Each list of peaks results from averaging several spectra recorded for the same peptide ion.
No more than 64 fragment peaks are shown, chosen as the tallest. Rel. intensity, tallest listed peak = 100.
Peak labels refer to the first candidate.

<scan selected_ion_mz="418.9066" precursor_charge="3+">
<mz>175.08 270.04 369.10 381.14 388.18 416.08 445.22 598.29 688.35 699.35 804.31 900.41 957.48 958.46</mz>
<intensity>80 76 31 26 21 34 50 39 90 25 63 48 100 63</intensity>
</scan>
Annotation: y3 (388.18) | y4 (445.22) | y6 (688.35) | y8 (900.41) | y9 (957.48) | a3 (270.04) | y9 isotope (958.46)
Best candidate: VVVGPDENGLKK - strong, 90%
Monoisotopic mass: 1253.6980 Da | Bond coverage: 5 of 11 | Order not fixed by the main ion series: P5-D6, E7-N8, L10-K12

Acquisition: The specimen is from Zea mays. Peptide fragmentation: HCD. MS2 resolution: low (0.5 m/z tolerance).